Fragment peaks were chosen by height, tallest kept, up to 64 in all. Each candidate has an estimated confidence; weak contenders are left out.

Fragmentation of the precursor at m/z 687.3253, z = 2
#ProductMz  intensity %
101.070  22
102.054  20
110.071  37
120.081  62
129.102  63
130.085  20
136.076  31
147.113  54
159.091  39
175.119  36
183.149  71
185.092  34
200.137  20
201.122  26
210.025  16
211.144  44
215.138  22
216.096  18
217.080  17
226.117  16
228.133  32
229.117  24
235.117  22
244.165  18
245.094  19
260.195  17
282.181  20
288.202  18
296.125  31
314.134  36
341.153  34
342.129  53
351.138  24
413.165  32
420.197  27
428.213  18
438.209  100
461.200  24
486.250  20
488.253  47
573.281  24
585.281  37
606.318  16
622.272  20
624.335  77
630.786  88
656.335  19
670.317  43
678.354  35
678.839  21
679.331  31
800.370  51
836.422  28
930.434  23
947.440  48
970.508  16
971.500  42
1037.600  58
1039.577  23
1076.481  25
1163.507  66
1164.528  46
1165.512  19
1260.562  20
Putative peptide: LPSEFSQFPHGQ
Estimated confidence: very high
Elemental formula: C63H88N16O19; Theoretical neutral mass: 1372.6412 Da; Backbone bonds with an ion: 8 of 11; Source protein: Semenogelin-1 (SEMG1, P04279); Location: 32-43; Species: Homo sapiens; Measured neutral mass: 1372.636 Da; Peptide ends: one end was not made by the enzyme; Stretches of unproven order: S6-Q7, H10-Q12
Peaks accounted for: immonium Q 101.070, immonium E 102.054, immonium H 110.071, immonium F 120.081, a2 183.149, b2 211.144, int. PSE-18 296.125, int. PSE 314.134, y3 341.153, y4-18 420.197, y4 438.209, int. PSEF 461.200, y5 585.281, y11-17^2 622.272, y11^2 630.786, y7 800.370, y8 947.440, y9 1076.481, y10 1163.507, y11 1260.562

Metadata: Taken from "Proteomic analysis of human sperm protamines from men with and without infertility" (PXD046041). Organism of origin: Homo sapiens. Hypotonic sperm lysis, reduction/alkylation, HCl acid extraction and TCA precipitation of protamines; SDS-PAGE protamine 1/2 bands digested with trypsin, chymotrypsin or elastase; nanoLC C18 30 min gradient, Orbitrap Fusion Lumos data-dependent MS/MS. Recorded for this sample: material: sperm; extract: acid-extracted protamines, gel bands of protamine 1 and 2. Peptides were generated by digestion with trypsin. Data were collected on Orbitrap Fusion Lumos.